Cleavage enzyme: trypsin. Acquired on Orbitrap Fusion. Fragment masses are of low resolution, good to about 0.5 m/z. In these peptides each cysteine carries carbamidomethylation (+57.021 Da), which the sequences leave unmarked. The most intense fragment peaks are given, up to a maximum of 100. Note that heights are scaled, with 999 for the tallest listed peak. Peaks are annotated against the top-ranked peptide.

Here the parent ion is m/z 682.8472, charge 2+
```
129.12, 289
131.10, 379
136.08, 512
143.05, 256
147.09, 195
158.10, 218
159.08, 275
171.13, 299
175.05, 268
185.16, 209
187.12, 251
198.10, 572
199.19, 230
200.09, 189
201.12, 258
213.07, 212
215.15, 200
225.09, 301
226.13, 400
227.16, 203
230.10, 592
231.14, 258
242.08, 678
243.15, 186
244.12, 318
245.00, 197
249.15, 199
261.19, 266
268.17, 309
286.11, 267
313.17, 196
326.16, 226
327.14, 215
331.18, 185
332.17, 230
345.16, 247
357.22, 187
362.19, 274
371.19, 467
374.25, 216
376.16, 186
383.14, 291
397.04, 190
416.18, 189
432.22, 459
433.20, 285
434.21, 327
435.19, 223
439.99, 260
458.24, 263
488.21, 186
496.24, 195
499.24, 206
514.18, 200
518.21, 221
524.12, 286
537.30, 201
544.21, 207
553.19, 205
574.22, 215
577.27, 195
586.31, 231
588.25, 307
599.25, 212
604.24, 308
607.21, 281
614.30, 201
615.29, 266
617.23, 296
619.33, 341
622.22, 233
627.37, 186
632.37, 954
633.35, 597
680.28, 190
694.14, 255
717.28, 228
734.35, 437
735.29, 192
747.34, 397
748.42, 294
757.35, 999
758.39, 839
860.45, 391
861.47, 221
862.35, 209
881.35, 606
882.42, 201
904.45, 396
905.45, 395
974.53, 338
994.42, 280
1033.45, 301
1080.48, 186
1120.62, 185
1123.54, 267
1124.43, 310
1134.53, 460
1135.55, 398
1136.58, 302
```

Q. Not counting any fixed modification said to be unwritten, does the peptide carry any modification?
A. The answer is no.

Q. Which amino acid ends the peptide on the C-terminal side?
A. K, lysine.

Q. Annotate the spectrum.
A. y1-H2O at 129.12, y1 at 147.09, b2-NH3 at 225.09, b2 at 242.08, y3-NH3 at 357.22, b3 at 371.19, y3 at 374.25, y4 at 488.21, b5-NH3 at 614.30, y5 at 619.33, y6-NH3 at 717.28, y6 at 734.35, y6 iso1 at 735.29, y7 at 881.35, y7 iso1 at 882.42, y8 at 994.42, y9 at 1123.54

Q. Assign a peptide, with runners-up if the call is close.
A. LQEIFDMNNLK
Assignment confidence: 0.98